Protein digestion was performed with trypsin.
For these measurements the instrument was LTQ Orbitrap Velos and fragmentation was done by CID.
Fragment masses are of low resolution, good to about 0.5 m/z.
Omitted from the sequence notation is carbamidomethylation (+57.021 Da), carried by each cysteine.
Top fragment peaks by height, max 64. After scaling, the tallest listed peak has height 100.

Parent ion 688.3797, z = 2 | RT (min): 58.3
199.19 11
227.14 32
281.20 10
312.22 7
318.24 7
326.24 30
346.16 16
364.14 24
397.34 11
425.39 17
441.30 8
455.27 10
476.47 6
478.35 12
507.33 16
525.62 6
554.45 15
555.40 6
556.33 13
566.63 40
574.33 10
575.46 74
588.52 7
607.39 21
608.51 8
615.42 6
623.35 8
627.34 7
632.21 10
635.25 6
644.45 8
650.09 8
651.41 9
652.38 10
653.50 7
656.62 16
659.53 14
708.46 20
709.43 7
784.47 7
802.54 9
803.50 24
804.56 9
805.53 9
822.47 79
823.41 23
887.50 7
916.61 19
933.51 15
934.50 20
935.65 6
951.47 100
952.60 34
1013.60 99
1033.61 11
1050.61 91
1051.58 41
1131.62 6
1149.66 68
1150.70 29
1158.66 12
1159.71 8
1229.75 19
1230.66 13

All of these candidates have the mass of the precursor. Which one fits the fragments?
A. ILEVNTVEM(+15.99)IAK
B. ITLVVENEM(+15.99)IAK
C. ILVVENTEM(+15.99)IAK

Result: C, ILVVENTEM(+15.99)IAK.

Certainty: 0.99
Identified fragments:
ion	m/z
a(2)	199.19
b(2)	227.14
b(3)	326.24
a(4)	397.34
b(4)	425.39
y(8)++	476.47
y(4)	478.35
b(5)	554.45
b(5) 13C	555.40
y(10)++	575.46
y(5)	607.39
y(5) 13C	608.51
b(6)-NH3	651.41
y(6)	708.46
y(6) 13C	709.43
y(7)	822.47
y(7) 13C	823.41
y(8)-H2O	933.51
y(8)-NH3	934.50
y(8)-NH3 13C	935.65
y(8)	951.47
y(8) 13C	952.60
y(9)-NH3	1033.61
y(9)	1050.61
y(9) 13C	1051.58
y(10)-H2O	1131.62
y(10)	1149.66
y(10) 13C	1150.70
b(10)	1158.66
b(10) 13C	1159.71
b(11)	1229.75
b(11) 13C	1230.66